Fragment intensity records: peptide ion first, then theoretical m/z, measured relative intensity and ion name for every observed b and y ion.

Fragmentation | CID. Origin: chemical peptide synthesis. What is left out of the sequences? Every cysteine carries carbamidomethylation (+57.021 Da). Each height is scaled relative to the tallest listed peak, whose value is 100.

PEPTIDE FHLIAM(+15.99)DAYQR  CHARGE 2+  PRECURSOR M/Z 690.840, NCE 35
285.135 (80) = b2, 291.674 (1) = b5(2+), 303.178 (4) = y2, 326.656 (1) = y5(2+),
365.191 (1) = b6(2+), 398.219 (86) = b3, 400.174 (1) = y6(2+), 435.692 (1) = y7(2+),
458.223 (1) = b8(2+), 466.241 (11) = y3, 492.234 (1) = y8(2+), 511.303 (25) = b4,
537.278 (24) = y4, 539.755 (1) = b9(2+), 548.776 (2) = y9(2+), 582.340 (17) = b5,
603.784 (1) = b10(2+), 617.306 (19) = y10(2+), 652.305 (14) = y5, 729.375 (8) = b6,
799.340 (25) = y6, 844.402 (15) = b7, 870.377 (85) = y7, 915.439 (9) = b8,
983.461 (81) = y8, 1078.503 (7) = b9, 1096.546 (100) = y9, 1206.561 (6) = b10,
1233.604 (1) = y10

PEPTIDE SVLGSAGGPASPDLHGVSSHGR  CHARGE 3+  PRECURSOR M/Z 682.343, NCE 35
228.619 (1) = y4(2+), 232.140 (1) = y2, 272.135 (1) = y5(2+), 300.192 (4) = b3,
321.670 (1) = y6(2+), 350.180 (1) = y7(2+), 357.213 (2) = b4, 369.199 (1) = y3,
418.710 (1) = y8(2+), 444.245 (3) = b5, 456.231 (1) = y4, 515.282 (9) = b6,
532.765 (1) = y10(2+), 543.263 (3) = y5, 572.304 (6) = b7, 624.808 (6) = y12(2+),
629.325 (6) = b8, 642.332 (1) = y6, 660.326 (1) = y13(2+), 673.839 (4) = b15(2+),
699.353 (4) = y7, 702.349 (1) = b16(2+), 708.853 (38) = y14(2+), 726.378 (1) = b9,
737.363 (34) = y15(2+), 765.874 (100) = y16(2+), 797.415 (2) = b10, 801.393 (35) = y17(2+),
836.412 (2) = y8, 838.916 (1) = b19(2+), 884.447 (4) = b11, 929.961 (42) = y20(2+),
935.956 (1) = b21(2+), 949.496 (2) = y9, 979.496 (1) = y21(2+), 981.500 (1) = b12,
1064.523 (1) = y10, 1096.527 (2) = b13, 1161.576 (2) = y11, 1209.611 (1) = b14,
1248.608 (1) = y12, 1319.645 (1) = y13, 1346.670 (1) = b15, 1416.698 (1) = y14,
1473.719 (1) = y15, 1530.741 (1) = y16

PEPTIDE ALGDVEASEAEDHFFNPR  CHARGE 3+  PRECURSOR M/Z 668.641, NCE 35
242.150 (1) = b3, 267.145 (1) = y4(2+), 272.172 (1) = y2, 340.679 (1) = y5(2+),
357.177 (3) = b4, 386.215 (1) = y3, 409.209 (1) = y6(2+), 456.245 (5) = b5,
466.722 (2) = y7(2+), 531.244 (2) = y8(2+), 533.283 (1) = y4, 566.762 (2) = y9(2+),
585.288 (3) = b6, 631.283 (3) = y10(2+), 662.786 (9) = b13(2+), 674.799 (1) = y11(2+),
680.352 (1) = y5, 710.318 (12) = y12(2+), 736.320 (1) = b14(2+), 743.357 (1) = b8,
774.839 (27) = y13(2+), 817.410 (1) = y6, 824.374 (16) = y14(2+), 881.887 (7) = y15(2+),
910.398 (100) = y16(2+), 915.402 (1) = b17(2+), 932.437 (1) = y7, 943.437 (1) = b10,
966.940 (1) = y17(2+), 1061.480 (1) = y8, 1072.479 (1) = b11, 1132.517 (1) = y9,
1261.560 (1) = y10, 1548.671 (1) = y13

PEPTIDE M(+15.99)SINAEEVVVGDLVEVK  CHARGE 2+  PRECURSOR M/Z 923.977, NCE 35
348.159 (7) = b3, 375.224 (8) = y3, 429.750 (1) = y8(2+), 462.202 (5) = b4,
474.292 (7) = y4, 479.284 (1) = y9(2+), 533.239 (9) = b5, 587.376 (10) = y5,
593.340 (1) = y11(2+), 662.281 (5) = b6, 693.380 (1) = y13(2+), 702.403 (14) = y6,
750.401 (1) = y14(2+), 759.425 (100) = y7, 791.324 (9) = b7, 806.943 (2) = y15(2+),
850.459 (2) = y16(2+), 858.493 (65) = y8, 890.392 (17) = b8, 957.562 (64) = y9,
989.461 (20) = b9, 1056.630 (29) = y10, 1088.529 (34) = b10, 1145.551 (8) = b11,
1185.672 (33) = y11, 1260.578 (6) = b12, 1314.715 (29) = y12, 1373.662 (6) = b13,
1385.752 (15) = y13, 1472.730 (13) = b14, 1499.795 (30) = y14, 1601.773 (8) = b15,
1612.879 (3) = y15, 1699.911 (1) = y16, 1700.841 (8) = b16

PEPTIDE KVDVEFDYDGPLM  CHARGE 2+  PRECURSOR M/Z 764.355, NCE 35
228.171 (1) = b2, 263.142 (3) = y2, 343.198 (6) = b3, 360.195 (16) = y3,
417.206 (18) = b7(2+), 417.217 (18) = y4, 442.266 (22) = b4, 532.244 (19) = y5,
556.251 (5) = b9(2+), 571.309 (36) = b5, 584.761 (8) = b10(2+), 633.288 (43) = b11(2+),
689.830 (100) = b12(2+), 695.307 (30) = y6, 718.377 (63) = b6, 810.334 (33) = y7,
833.404 (36) = b7, 957.402 (38) = y8, 996.467 (48) = b8, 1086.445 (35) = y9,
1111.494 (41) = b9, 1168.516 (33) = b10, 1185.513 (5) = y10, 1265.568 (3) = b11,
1300.540 (8) = y11, 1378.652 (15) = b12, 1399.609 (2) = y12

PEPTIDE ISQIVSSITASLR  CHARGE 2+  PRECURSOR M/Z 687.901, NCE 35
201.123 (1) = b2, 288.203 (5) = y2, 329.182 (14) = b3, 375.235 (24) = y3,
442.266 (17) = b4, 446.272 (31) = y4, 467.272 (1) = y9(2+), 541.334 (28) = b5,
547.320 (43) = y5, 587.843 (9) = y11(2+), 628.366 (10) = b6, 631.359 (4) = y12(2+),
660.404 (23) = y6, 715.398 (6) = b7, 747.436 (34) = y7, 828.483 (11) = b8,
834.468 (100) = y8, 929.530 (9) = b9, 933.536 (67) = y9, 1000.567 (9) = b10,
1046.620 (20) = y10, 1087.599 (3) = b11, 1174.679 (2) = y11, 1200.683 (1) = b12,
1261.711 (1) = y12

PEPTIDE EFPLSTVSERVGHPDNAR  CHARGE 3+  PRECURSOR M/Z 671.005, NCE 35
238.117 (1) = y4(2+), 246.156 (1) = y2, 277.118 (4) = b2, 286.643 (1) = y5(2+),
355.172 (3) = y6(2+), 360.199 (5) = y3, 374.171 (2) = b3, 433.217 (2) = y8(2+),
475.226 (2) = y4, 487.255 (3) = b4, 511.268 (11) = y9(2+), 572.279 (22) = y5,
574.287 (6) = b5, 575.789 (6) = y10(2+), 619.305 (21) = y11(2+), 623.327 (5) = b11(2+),
668.839 (2) = y12(2+), 675.335 (1) = b6, 709.338 (2) = y6, 719.363 (27) = y13(2+),
720.367 (10) = b13(2+), 762.879 (43) = y14(2+), 766.359 (7) = y7, 768.894 (7) = b14(2+),
774.403 (2) = b7, 819.421 (15) = y15(2+), 826.407 (4) = b15(2+), 861.435 (2) = b8,
865.427 (3) = y8, 867.948 (100) = y16(2+), 883.429 (6) = b16(2+), 918.947 (4) = b17(2+),
941.482 (5) = y17(2+), 990.478 (1) = b9, 1021.529 (1) = y9, 1146.579 (1) = b10,
1150.571 (1) = y10, 1237.603 (1) = y11, 1245.647 (1) = b11, 1302.669 (1) = b12,
1437.719 (1) = y13, 1439.728 (1) = b13

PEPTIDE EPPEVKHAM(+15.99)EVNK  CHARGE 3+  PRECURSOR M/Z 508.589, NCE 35
147.113 (4) = y1, 227.103 (14) = b2, 245.137 (1) = y4(2+), 261.156 (1) = y2,
324.155 (1) = b3, 354.173 (17) = y6(2+), 360.224 (5) = y3, 409.214 (6) = b7(2+),
422.703 (30) = y7(2+), 453.198 (1) = b4, 486.750 (100) = y8(2+), 489.267 (9) = y4,
518.250 (1) = b9(2+), 536.284 (52) = y9(2+), 552.266 (2) = b5, 600.806 (14) = y10(2+),
632.306 (2) = b11(2+), 636.302 (11) = y5, 649.332 (96) = y11(2+), 680.361 (46) = b6,
689.327 (40) = b12(2+), 697.858 (6) = y12(2+), 707.339 (5) = y6, 817.420 (2) = b7,
844.398 (4) = y7, 888.457 (2) = b8, 972.493 (1) = y8

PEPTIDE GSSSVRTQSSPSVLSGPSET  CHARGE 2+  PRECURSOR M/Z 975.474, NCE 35
319.125 (1) = b4, 336.140 (1) = y3, 418.193 (1) = b5, 433.193 (18) = y4,
489.236 (1) = b10(2+), 490.214 (24) = y5, 574.294 (10) = b6, 577.246 (36) = y6,
581.278 (1) = b12(2+), 630.813 (1) = b13(2+), 675.342 (5) = b7, 687.355 (1) = b14(2+),
690.330 (54) = y7, 730.871 (1) = b15(2+), 759.381 (2) = b16(2+), 766.881 (1) = y15(2+),
789.399 (7) = y8, 803.401 (21) = b8, 807.908 (2) = b17(2+), 816.415 (3) = y16(2+),
851.424 (5) = b18(2+), 859.931 (3) = y17(2+), 876.431 (4) = y9, 890.433 (28) = b9,
903.447 (5) = y18(2+), 915.945 (54) = b19(2+), 946.963 (1) = y19(2+), 973.484 (1) = y10,
977.465 (2) = b10, 1060.516 (21) = y11, 1074.517 (2) = b11, 1147.548 (13) = y12,
1161.549 (10) = b12, 1260.618 (100) = b13, 1275.606 (4) = y13, 1373.702 (95) = b14,
1376.654 (9) = y14, 1460.734 (51) = b15, 1517.755 (28) = b16, 1532.755 (7) = y15,
1631.823 (1) = y16, 1701.840 (1) = b18, 1718.856 (1) = y17

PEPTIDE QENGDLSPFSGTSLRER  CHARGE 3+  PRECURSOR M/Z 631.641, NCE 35
258.108 (5) = b2, 287.177 (4) = y4(2+), 304.162 (1) = y2, 372.151 (4) = b3,
381.217 (1) = y6(2+), 409.728 (5) = y7(2+), 429.173 (3) = b4, 453.244 (4) = y8(2+),
460.263 (3) = y3, 544.200 (5) = b5, 575.304 (75) = y10(2+), 618.820 (100) = y11(2+),
657.284 (2) = b6, 660.379 (2) = y5, 675.362 (66) = y12(2+), 732.876 (26) = y13(2+),
744.316 (2) = b7, 761.386 (27) = y14(2+), 761.426 (27) = y6, 795.381 (1) = b15(2+),
818.408 (52) = y15(2+), 818.448 (52) = y7, 841.369 (1) = b8, 859.903 (3) = b16(2+),
882.929 (3) = y16(2+), 905.480 (3) = y8, 988.437 (1) = b9, 1052.548 (4) = y9,
1075.469 (1) = b10, 1132.491 (2) = b11, 1149.601 (1) = y10

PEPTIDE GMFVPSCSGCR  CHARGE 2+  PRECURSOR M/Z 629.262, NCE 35
189.069 (1) = b2, 320.121 (1) = y5(2+), 335.150 (1) = y2, 336.138 (23) = b3,
363.637 (1) = y6(2+), 392.171 (1) = y3, 412.163 (12) = y7(2+), 435.206 (26) = b4,
461.697 (7) = y8(2+), 479.203 (1) = y4, 532.259 (1) = b5, 535.231 (10) = y9(2+),
639.234 (1) = y5, 726.266 (2) = y6, 779.321 (1) = b7, 823.319 (100) = y7,
866.354 (1) = b8, 922.387 (6) = y8, 923.375 (2) = b9, 1069.455 (1) = y9,
1083.406 (1) = b10

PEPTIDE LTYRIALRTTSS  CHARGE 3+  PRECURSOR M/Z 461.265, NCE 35
193.082 (3) = y2, 215.139 (11) = b2, 267.655 (1) = b4(2+), 276.143 (1) = y5(2+),
294.130 (1) = y3, 324.197 (2) = b5(2+), 332.685 (1) = y6(2+), 359.716 (11) = b6(2+),
368.203 (1) = y7(2+), 378.202 (1) = b3, 395.177 (3) = y4, 416.258 (3) = b7(2+),
424.745 (2) = y8(2+), 494.309 (6) = b8(2+), 502.796 (3) = y9(2+), 534.303 (2) = b4,
544.832 (2) = b9(2+), 551.278 (4) = y5, 584.328 (90) = y10(2+), 595.356 (32) = b10(2+),
634.852 (57) = y11(2+), 638.872 (100) = b11(2+), 647.388 (2) = b5, 664.362 (12) = y6,
718.425 (2) = b6, 735.400 (3) = y7, 831.509 (1) = b7, 848.484 (1) = y8

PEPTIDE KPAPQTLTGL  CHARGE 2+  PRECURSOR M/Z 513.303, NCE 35
189.123 (35) = y2, 226.155 (26) = b2, 290.171 (40) = y3, 297.192 (30) = b3,
312.179 (1) = b6(2+), 368.721 (1) = b7(2+), 394.245 (4) = b4, 403.255 (9) = y4,
419.245 (15) = b8(2+), 447.756 (29) = b9(2+), 504.303 (100) = y5, 522.303 (14) = b5,
623.351 (16) = b6, 632.361 (1) = y6, 729.414 (42) = y7, 736.435 (91) = b7,
800.451 (34) = y8, 837.483 (89) = b8, 894.504 (24) = b9, 897.504 (2) = y9